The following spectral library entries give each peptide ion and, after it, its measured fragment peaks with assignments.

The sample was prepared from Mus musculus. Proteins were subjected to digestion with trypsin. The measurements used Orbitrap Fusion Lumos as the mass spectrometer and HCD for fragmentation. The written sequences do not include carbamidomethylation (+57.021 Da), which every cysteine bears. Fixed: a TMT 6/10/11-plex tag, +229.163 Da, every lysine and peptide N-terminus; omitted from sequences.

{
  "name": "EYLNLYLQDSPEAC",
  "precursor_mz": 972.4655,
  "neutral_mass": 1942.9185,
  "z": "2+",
  "mz": [136.076, 159.092, 162.022, 178.310, 179.048, 185.092, 188.160, 199.107, 200.139, 227.066, 227.102, 228.133, 230.162, 230.170, 232.076, 242.149, 244.092, 248.180, 249.159, 250.085, 277.155, 296.087, 296.124, 298.139, 301.475, 303.336, 312.156, 313.114, 313.972, 314.134, 331.218, 359.212, 365.146, 376.276, 391.197, 415.251, 424.173, 432.264, 437.893, 458.170, 460.260, 476.180, 494.281, 522.276, 572.341, 598.226, 607.330, 607.365, 635.359, 656.390, 720.410, 721.409, 748.409, 749.402, 750.393, 834.491, 862.486, 997.557, 1025.549, 1138.632, 1236.890, 1284.516, 1381.719, 1710.333],
  "y": [99, 36, 42, 128, 289, 60, 30, 196, 45, 39, 379, 49, 24, 250, 22, 30, 31, 36, 38, 245, 39, 27, 40, 189, 23, 24, 28, 42, 27, 64, 115, 330, 28, 28, 39, 28, 26, 27, 23, 26, 25, 118, 132, 389, 22, 26, 45, 112, 398, 35, 26, 137, 23, 1000, 64, 211, 663, 119, 371, 75, 25, 25, 46, 34],
  "ion": ["imm. Y", "", "", "", "y1", "int(SP)", "", "int(PE-CO)", "int(LN-CO)", "", "int(PE)", "int(LN)", "", "intact tag", "y2-H2O", "int(LQ)", "int(QD)", "", "int(YL-CO)", "y2", "int(YL)", "", "int(SPE-H2O)", "int(PEA)", "", "", "", "", "", "int(SPE)", "a1", "b1", "", "", "int(YLN)", "", "", "", "", "y4-H2O", "", "y4", "a2", "b2", "", "", "", "a3", "b3", "", "", "a4", "", "b4", "", "a5", "b5", "a6", "b6", "b7", "", "", "b9", ""]
}
Assignment confidence: 99%

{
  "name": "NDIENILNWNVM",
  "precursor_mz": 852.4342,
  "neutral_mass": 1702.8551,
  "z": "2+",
  "mz": [136.076, 159.092, 173.129, 175.119, 178.309, 183.149, 186.123, 198.087, 198.123, 204.086, 211.144, 213.087, 226.118, 229.155, 230.170, 233.129, 242.150, 273.134, 284.103, 295.165, 301.130, 311.171, 331.217, 357.178, 361.187, 364.161, 376.275, 388.238, 389.182, 392.218, 393.732, 413.509, 446.245, 459.240, 459.314, 468.788, 487.308, 555.283, 572.324, 572.397, 574.302, 592.308, 600.391, 673.371, 685.481, 701.366, 713.475, 770.466, 786.455, 787.411, 810.530, 815.409, 817.422, 875.684, 900.499, 914.517, 923.613, 924.616, 928.493, 983.535, 1001.546, 1012.589, 1041.577, 1155.618],
  "y": [89, 211, 53, 65, 308, 456, 63, 71, 127, 57, 289, 67, 617, 103, 310, 71, 91, 65, 99, 89, 75, 53, 64, 56, 60, 73, 64, 217, 111, 122, 76, 53, 75, 300, 128, 56, 606, 57, 157, 144, 263, 65, 1000, 436, 107, 337, 737, 54, 212, 80, 63, 798, 65, 55, 181, 66, 102, 129, 308, 105, 119, 59, 101, 88],
  "ion": ["", "imm. W", "", "", "", "", "", "", "", "", "", "", "", "", "intact tag", "", "", "", "", "", "", "", "", "int(IEN)", "", "", "", "", "", "", "", "", "", "b2", "", "", "", "", "b3", "", "", "", "", "a4", "", "b4", "", "", "", "a5", "", "b5", "", "", "a6", "", "", "", "b6", "", "", "", "b7", "b8"]
}
Assignment confidence: 99%